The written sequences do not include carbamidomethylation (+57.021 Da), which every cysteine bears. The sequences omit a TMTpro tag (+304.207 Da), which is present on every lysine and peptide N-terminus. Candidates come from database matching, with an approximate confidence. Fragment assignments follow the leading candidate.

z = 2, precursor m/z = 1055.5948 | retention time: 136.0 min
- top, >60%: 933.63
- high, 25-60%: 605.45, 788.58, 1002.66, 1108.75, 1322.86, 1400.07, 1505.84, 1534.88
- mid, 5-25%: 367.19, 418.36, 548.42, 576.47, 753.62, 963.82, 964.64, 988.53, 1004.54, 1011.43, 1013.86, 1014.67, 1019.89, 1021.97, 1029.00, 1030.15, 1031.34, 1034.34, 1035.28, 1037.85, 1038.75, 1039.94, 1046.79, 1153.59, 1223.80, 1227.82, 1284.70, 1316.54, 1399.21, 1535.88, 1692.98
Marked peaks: 605.45 y(3) +GPK; 1108.75 y(7); 1223.80 y(8) +D; 1322.86 y(9) +V; 1534.88 y(11) +PN[Deamidated]; 1692.98 y(13) +SA; 418.36 b(1) +I; 576.47 b(3) +SA; 788.58 b(5) +PN[Deamidated]; 1002.66 b(7) +VD; 1505.84 b(11); 548.42 y(2) or a(3); 1046.79 precursor-H2O 2+; 1535.88 y(11) isotope
Suggested sequence: ISAPN[Deamidated]VDFNLEGPK (very high, 98%)
PTMs: deamidation on N5; Precursor error: +7.0 ppm; Bond coverage: 6 of 13; From protein: Neuroblast differentiation-associated protein AHNAK (AHNAK, Q09666); Residues: 5447-5460; Taxon: Homo sapiens; Residues the ladder does not order: S2-A3, P4-N5, F8-E11, G12-K14

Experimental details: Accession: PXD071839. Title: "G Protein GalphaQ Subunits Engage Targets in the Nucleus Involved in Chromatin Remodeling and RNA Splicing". The sample material stems from Homo sapiens. Sample details: strain: HEK293A; material: cells; extract: streptavidin pulldown of biotinylated proteins; multiplexed conditions: Galphaq(Q209L)-TurboID, Galphaq(wild type)-TurboID, TurboID-CaaX control. The digesting enzyme was trypsin. Acquisition details: instrument Orbitrap Fusion, fragmentation CID. Low-resolution MS/MS; allow 0.5 m/z on fragment masses.